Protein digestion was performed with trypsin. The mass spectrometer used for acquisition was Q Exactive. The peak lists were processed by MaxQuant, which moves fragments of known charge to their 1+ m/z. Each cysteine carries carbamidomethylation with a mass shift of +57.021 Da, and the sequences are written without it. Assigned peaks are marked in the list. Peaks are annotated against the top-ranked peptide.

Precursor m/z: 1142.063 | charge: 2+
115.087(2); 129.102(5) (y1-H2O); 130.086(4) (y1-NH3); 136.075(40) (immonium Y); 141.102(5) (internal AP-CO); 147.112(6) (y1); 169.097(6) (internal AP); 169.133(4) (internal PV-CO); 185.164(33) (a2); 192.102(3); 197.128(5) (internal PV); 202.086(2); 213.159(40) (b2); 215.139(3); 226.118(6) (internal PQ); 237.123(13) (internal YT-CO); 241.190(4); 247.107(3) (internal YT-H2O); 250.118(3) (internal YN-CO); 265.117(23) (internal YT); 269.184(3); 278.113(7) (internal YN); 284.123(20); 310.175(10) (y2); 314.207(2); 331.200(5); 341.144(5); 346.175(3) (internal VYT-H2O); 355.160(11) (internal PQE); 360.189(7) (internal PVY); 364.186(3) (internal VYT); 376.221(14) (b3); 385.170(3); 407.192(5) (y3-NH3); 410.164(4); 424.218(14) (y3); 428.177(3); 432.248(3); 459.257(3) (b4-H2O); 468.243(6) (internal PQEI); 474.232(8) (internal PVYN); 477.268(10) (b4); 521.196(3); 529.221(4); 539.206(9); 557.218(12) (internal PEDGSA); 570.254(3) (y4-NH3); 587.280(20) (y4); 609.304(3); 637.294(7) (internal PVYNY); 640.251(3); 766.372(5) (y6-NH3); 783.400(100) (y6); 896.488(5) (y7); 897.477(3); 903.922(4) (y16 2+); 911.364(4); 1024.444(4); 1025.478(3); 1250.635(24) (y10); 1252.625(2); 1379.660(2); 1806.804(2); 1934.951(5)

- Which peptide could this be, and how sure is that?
  LVYTPEDGSAPQEIPVYNYK (confidence 99%)

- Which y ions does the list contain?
  y1, y2, y3, y4, y6, y7, y10 and y16.